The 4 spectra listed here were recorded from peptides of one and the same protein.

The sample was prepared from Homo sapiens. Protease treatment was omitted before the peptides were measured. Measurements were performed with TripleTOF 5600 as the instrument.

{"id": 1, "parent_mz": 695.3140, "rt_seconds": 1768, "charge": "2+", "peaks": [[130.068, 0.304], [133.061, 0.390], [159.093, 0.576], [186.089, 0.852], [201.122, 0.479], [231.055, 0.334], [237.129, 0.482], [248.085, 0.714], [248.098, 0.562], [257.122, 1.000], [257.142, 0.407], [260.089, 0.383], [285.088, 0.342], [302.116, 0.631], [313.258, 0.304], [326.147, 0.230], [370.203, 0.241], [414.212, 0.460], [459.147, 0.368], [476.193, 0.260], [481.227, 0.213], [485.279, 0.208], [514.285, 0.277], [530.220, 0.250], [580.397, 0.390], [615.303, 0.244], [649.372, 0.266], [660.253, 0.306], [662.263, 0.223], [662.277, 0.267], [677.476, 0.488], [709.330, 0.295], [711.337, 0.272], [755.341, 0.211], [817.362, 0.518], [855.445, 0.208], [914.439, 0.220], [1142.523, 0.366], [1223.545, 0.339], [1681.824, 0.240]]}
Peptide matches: {"ANALSGDVWDIDN": "99%"}
Matched peaks: {"133.06": "y(1)", "159.09": "immonium W", "186.09": "b(2)", "248.09": "y(2)", "257.12": "b(3)", "370.20": "b(4)", "476.19": "y(4)", "530.22": "internal-WDID", "662.28": "y(5)", "711.34": "b(8)-NH3", "914.44": "b(9)", "1142.52": "b(11)"}

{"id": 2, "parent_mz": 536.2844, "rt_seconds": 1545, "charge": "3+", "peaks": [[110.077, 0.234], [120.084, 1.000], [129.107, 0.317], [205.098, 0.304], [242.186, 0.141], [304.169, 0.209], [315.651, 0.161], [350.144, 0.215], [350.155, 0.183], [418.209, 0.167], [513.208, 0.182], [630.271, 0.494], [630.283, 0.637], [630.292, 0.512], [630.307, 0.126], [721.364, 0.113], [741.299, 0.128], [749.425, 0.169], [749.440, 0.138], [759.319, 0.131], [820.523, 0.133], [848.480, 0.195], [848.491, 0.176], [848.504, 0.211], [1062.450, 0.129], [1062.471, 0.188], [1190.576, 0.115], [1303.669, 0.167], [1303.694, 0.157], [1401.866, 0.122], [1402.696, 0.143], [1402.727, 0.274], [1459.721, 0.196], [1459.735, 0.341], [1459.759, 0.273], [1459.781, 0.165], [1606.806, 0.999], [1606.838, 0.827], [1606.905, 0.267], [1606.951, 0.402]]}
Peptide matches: {"FGVIKGFVEPDHYV": "90%"}
Matched peaks: {"205.10": "b(2)", "304.17": "b(3)", "315.65": "y(5)++", "350.14": "internal-PDH", "418.21": "y(3)", "513.21": "internal-PDHY", "630.29": "y(5)", "721.36": "y(13)-H2O++", "749.44": "b(7)", "759.32": "y(6)", "848.50": "b(8)", "1062.47": "y(9)", "1190.58": "y(10)", "1303.67": "y(11)", "1402.73": "y(12)", "1459.76": "y(13)", "1606.84": "precursor"}

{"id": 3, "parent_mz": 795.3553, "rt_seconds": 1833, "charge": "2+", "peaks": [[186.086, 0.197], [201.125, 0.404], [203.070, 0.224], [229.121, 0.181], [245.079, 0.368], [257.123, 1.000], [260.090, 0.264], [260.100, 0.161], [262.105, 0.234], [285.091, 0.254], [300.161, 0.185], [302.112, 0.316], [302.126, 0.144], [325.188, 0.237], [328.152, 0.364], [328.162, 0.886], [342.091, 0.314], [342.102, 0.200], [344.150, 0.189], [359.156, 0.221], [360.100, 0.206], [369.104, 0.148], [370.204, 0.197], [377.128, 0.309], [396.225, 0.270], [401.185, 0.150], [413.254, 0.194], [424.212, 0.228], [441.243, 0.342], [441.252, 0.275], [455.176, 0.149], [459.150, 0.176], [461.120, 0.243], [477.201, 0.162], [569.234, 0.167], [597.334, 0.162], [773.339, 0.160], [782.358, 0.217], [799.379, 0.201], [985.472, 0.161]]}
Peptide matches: {"AANALSGDVWDIDNE": "99%"}
Matched peaks: {"245.08": "y(2)-NH3", "257.12": "b(3)", "262.11": "y(2)", "328.16": "b(4)", "359.16": "internal-SGDV", "360.10": "y(3)-NH3", "370.20": "internal-ANAL", "377.13": "y(3)", "424.21": "b(5)-NH3", "441.24": "b(5)", "782.36": "b(9)-NH3", "799.38": "b(9)", "985.47": "b(10)"}

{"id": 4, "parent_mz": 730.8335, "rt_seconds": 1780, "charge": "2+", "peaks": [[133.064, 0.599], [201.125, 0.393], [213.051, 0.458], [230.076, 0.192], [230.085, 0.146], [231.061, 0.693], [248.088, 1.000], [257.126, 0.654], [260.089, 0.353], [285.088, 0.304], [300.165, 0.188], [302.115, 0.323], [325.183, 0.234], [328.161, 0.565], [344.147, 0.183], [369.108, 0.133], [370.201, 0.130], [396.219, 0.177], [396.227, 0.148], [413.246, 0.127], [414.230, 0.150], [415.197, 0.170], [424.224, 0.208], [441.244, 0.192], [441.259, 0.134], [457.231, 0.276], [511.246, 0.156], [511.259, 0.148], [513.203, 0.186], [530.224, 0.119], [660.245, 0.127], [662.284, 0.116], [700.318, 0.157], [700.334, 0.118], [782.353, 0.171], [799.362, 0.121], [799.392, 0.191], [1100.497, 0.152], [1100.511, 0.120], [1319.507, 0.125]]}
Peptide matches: {"AANALSGDVWDIDN": "99%"}
Matched peaks: {"201.13": "internal-LS", "230.08": "y(2)-H2O", "231.06": "y(2)-NH3", "248.09": "y(2)", "257.13": "b(3)", "260.09": "internal-SGD", "300.17": "a(4)", "302.12": "internal-WD", "328.16": "b(4)", "344.15": "y(3)-NH3", "415.20": "internal-WDI", "424.22": "b(5)-NH3", "441.24": "b(5)", "511.25": "b(6)-NH3", "530.22": "internal-WDID", "662.28": "y(5)", "700.33": "b(8)", "782.35": "b(9)-NH3", "799.39": "b(9)", "1100.50": "b(11)"}

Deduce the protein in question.
Transferrin receptor protein 1 (TFRC, P02786).

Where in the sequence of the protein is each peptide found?
FGVIKGFVEPDHYV (390-403), AANALSGDVWDIDN (745-758), AANALSGDVWDIDNE (745-759), ANALSGDVWDIDN (746-758).

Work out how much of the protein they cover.
The covered part amounts to 29 of 760 residues (4%).